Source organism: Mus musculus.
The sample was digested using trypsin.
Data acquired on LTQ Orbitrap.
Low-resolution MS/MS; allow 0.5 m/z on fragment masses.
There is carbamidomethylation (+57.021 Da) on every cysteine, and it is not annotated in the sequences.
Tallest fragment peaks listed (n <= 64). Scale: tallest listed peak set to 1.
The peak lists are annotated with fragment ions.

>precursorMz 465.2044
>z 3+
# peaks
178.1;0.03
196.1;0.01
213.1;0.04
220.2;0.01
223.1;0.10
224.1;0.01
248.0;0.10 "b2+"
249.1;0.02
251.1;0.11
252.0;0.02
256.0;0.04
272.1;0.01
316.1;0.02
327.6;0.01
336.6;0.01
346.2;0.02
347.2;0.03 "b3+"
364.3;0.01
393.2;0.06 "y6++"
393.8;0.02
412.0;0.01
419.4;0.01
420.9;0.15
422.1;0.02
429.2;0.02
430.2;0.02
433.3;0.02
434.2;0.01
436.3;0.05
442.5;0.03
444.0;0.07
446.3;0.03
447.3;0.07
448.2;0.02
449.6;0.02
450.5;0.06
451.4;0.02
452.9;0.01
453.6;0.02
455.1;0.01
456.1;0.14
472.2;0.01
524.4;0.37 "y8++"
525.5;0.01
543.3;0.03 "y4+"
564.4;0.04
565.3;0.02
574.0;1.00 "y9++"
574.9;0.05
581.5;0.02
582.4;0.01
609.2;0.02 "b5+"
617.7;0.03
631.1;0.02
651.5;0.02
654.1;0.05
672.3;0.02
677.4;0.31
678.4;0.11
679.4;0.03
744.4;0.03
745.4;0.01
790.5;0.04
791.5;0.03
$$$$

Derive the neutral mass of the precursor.
First m/z − 1.00728, then × 3: 1392.591 Da.

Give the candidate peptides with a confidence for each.
SCVFDIEACHR
Chance of being right: 99%

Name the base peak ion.
The signal at m/z 574.0 corresponds to y9++, namely the last 9 residues (VFDIEACHR), charge 2+.

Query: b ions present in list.
b2, b3 and b5.

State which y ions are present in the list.
y4, y6, y8 and y9.

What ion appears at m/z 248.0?
The signal at m/z 248.0 is annotated b2+: the first 2 residues (SC), charge 1+.